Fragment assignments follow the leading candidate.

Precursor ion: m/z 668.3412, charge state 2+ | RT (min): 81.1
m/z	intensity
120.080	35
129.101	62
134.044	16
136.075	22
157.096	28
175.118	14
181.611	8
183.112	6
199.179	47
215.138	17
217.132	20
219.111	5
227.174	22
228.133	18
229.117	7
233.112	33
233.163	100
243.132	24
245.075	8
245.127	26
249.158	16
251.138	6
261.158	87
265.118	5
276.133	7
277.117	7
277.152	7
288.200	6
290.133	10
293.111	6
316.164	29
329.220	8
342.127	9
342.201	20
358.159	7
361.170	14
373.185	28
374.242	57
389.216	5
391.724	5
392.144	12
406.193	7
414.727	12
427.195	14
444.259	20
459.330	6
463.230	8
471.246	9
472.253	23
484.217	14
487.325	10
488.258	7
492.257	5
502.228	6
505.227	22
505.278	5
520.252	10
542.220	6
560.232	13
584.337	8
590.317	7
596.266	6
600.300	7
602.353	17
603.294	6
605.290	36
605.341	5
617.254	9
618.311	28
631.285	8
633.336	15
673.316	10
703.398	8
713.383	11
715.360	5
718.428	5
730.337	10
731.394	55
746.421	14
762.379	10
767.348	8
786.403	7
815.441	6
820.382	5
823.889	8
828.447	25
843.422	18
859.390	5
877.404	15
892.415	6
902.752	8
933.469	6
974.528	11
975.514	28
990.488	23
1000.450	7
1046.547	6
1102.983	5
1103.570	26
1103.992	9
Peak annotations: 120.08 -> F immonium; 134.04 -> y1; 228.13 -> AGV internal; 233.11 -> y2; 233.16 -> a2; 261.16 -> b2; 276.13 -> FAG internal; 290.13 -> y3; 316.16 -> PFA internal; 342.13 -> DEP internal; 342.20 -> LLD internal; 358.16 -> LDE internal; 361.17 -> y4; 373.19 -> PFAG internal; 374.24 -> b3; 459.33 -> a4; 471.25 -> LLDE internal; 472.25 -> PFAGV internal; 487.33 -> b4; 584.34 -> b5-18; 602.35 -> b5; 605.29 -> y6; 703.40 -> a6; 713.38 -> b6-18; 731.39 -> b6; 828.45 -> b7; 975.51 -> b8; 1046.55 -> b9; 1103.57 -> b10
Likeliest peptide: FILLDEPFAGVD (prob. 0.99)
Modified residues: none
Formula: C64H94N12O19
Precursor mass error: -6.0 ppm
Explained intensity: 47%
Cleavages seen: 10 of 11
Measured neutral mass: 1334.668 Da
Order taken from the database: F1-I2

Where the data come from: Protease: trypsin. How were the spectra acquired? On Orbitrap Fusion Lumos, using HCD.